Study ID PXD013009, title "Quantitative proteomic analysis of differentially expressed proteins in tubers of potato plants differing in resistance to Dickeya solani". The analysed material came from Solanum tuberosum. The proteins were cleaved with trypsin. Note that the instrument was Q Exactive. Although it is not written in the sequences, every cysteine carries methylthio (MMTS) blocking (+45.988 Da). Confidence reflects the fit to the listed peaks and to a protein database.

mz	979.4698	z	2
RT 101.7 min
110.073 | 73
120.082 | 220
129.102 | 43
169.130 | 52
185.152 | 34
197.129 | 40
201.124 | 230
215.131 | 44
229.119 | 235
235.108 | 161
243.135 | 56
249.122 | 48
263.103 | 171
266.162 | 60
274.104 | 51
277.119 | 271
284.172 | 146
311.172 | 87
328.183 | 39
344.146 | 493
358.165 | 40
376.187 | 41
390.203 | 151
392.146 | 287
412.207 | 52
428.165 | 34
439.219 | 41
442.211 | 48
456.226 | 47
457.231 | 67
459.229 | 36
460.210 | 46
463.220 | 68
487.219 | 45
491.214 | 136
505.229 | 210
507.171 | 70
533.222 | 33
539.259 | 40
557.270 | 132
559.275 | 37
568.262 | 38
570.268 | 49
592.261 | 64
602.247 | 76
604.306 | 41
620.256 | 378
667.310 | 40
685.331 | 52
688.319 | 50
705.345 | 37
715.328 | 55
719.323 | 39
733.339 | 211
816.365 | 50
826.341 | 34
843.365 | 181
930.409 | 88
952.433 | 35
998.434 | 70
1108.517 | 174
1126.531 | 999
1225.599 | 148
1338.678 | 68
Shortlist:
  DLDFELVPVNMQTGDHK [high, 99%]
Modifications: none
Chemical formula: C85H132N22O29S
Monoisotopic mass: 1956.9251 Da
Backbone bonds with an ion: 12 of 16
Precursor neutral mass: 1956.925 Da
Residues whose order the peaks leave open: D1-L2, P8-V9, G14-D15, H16-K17
Peak labels: {"110.073": "immonium H", "120.082": "immonium F", "129.102": "y1-H2O+", "197.129": "int. VP", "201.124": "a2+", "229.119": "b2+", "235.108": "int. DF-CO", "243.135": "int. EL", "249.122": "int. FE-CO", "263.103": "int. DF", "266.162": "y2-H2O+", "274.104": "int. TGD", "277.119": "int. FE", "284.172": "y2+", "311.172": "int. PVN", "344.146": "b3+", "376.187": "int. LDF", "390.203": "int. FEL", "392.146": "int. DFE", "442.211": "int. PVNM", "456.226": "y4+", "463.220": "a4+", "491.214": "b4+", "505.229": "int. LDFE", "539.259": "y5-H2O+", "557.270": "y5+", "570.268": "int. PVNMQ", "592.261": "a5+", "602.247": "b5-H2O+", "604.306": "y11-H2O++", "620.256": "b5+", "667.310": "y6-H2O+", "685.331": "y6+", "705.345": "a6+", "715.328": "b6-H2O+", "733.339": "b6+", "816.365": "y7+", "930.409": "y8+", "1108.517": "y10-H2O+", "1126.531": "y10+", "1225.599": "y11+", "1338.678": "y12+"}